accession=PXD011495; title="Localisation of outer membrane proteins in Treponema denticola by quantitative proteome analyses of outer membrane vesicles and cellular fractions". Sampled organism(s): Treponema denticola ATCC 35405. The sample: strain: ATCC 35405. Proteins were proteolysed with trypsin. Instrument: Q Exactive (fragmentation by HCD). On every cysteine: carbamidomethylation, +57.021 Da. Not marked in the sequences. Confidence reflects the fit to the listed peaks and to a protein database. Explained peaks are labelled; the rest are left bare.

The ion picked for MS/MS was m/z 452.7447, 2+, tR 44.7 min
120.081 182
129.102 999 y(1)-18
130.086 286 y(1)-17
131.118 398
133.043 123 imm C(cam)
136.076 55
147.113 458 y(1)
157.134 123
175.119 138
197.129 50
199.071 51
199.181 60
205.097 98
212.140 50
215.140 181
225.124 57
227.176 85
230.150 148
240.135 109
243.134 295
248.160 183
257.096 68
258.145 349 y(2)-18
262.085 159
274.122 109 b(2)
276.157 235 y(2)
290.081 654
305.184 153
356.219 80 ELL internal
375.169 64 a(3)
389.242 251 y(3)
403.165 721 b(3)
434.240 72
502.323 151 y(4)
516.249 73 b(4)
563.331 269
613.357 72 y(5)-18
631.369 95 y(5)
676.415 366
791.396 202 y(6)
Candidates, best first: {"LCELLEK": "99%"}
Formula: C39H69N9O13S
Source protein: Hydro-lyase, tartrate/fumarate family, beta subunit (TDE_1521, Q73MI7)
Position in protein: 42-48
Organism: Treponema denticola
Precursor neutral mass: 903.475 Da
Order not fixed by the main ion series: none